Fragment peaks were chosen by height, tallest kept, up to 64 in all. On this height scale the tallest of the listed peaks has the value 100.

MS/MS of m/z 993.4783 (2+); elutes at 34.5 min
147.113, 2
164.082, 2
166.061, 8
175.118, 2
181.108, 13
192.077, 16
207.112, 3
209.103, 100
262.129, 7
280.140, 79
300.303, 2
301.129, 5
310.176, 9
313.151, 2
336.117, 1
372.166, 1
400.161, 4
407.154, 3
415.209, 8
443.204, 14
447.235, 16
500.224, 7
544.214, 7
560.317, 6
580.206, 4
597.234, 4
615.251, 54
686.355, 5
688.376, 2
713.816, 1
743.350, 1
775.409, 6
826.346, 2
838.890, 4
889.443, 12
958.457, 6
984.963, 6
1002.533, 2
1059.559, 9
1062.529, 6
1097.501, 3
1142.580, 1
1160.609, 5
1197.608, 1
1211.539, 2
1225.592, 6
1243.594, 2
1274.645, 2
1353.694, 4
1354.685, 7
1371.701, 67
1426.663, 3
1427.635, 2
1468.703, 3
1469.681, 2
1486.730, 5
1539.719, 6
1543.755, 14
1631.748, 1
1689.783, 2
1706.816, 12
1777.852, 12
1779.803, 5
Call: AHAYGDPNTGLNSQLHYK - very strong, 99%
Formula: C87H128N26O28
Error: +1.5 ppm
Intensity explained: 84%
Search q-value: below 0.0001
Order not fixed by the main ion series: A1-H2
Annotated peaks:
ion	m/z
y1 +K	147.11
y2 +Y	310.18
y3 +H	447.24
y4 +L	560.32
y5 +Q	688.38
y6 +S	775.41
y8 +LN	1002.53
y9 +G	1059.56
y10 +T	1160.61
y11 +N	1274.65
y12 +P	1371.70
y12^2+	686.36
y13 +D	1486.73
y14 +G	1543.76
y15 +Y	1706.82
y16 +A	1777.85
b2 +AH	209.10
b3 +A	280.14
b4 +Y	443.20
b5 +G	500.22
b6 +D	615.25
b8 +PN	826.35
b11 +TGL	1097.50
b12 +N	1211.54
b14^2+ +SQ	713.82
b15 +L	1539.72
b16^2+ +H	838.89
y12-H2O	1353.69
y12-NH3	1354.69
y13-H2O	1468.70
y15-NH3	1689.78
b3-H2O	262.13
a2	181.11
a4	415.21
precursor-NH3^2+	984.96
int(HY)	301.13
int(PNT)	313.15
int(YGD)	336.12
int(HAY)	372.17
int(AYGD)	407.15

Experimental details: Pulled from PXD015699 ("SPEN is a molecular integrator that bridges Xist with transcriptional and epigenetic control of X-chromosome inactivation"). The sample material stems from Mus musculus. Recorded for this sample: material: nuclear extract; extract: GFP-trap immunoprecipitate. The peptides come from proteins digested with trypsin. The mass spectrometer used was Q Exactive HF-X, with HCD as the fragmentation method.